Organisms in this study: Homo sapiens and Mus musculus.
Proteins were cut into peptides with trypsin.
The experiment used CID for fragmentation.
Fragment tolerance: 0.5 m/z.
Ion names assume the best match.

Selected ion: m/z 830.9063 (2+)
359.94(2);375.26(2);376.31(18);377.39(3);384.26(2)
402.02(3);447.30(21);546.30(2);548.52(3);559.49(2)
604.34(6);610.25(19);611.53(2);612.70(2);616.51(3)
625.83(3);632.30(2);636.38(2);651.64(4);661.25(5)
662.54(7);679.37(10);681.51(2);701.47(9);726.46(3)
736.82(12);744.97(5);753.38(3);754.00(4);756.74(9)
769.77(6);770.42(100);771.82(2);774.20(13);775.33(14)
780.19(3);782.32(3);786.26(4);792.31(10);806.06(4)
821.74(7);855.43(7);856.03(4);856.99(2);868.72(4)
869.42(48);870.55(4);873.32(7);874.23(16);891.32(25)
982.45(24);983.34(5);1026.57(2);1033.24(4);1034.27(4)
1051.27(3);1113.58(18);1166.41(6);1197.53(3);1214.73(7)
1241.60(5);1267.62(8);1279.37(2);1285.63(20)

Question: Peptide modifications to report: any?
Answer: Yes, carbamidomethylation on C4, carbamidomethylation on C9 and a TMT 6/10/11-plex tag on K12.

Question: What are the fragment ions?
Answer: {"y1": 376.31, "y2": 447.30, "y3": 610.25, "y4": 770.42, "y5": 869.42, "y6": 982.45, "y7": 1113.58, "y8": 1241.60, "y9++": 701.47, "y10++": 736.82, "b6": 679.37, "b7": 792.31, "b8": 891.32, "b9": 1051.27, "b11": 1285.63, "y4-NH3": 753.38, "b4-H2O": 402.02, "b6-H2O": 661.25, "b7-H2O": 774.20, "b7-NH3": 775.33, "b8-H2O": 873.32, "b8-NH3": 874.23, "b10-NH3": 1197.53, "b11-H2O": 1267.62, "y1 13C": 377.39, "y5 13C": 870.55, "y6 13C": 983.34}

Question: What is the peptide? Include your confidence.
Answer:
1. STAC(cam)QMLVC(cam)YAK(tmt) 99%

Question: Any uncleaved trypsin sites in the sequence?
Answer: No, none.

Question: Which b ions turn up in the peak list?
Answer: b6, b7, b8, b9 and b11.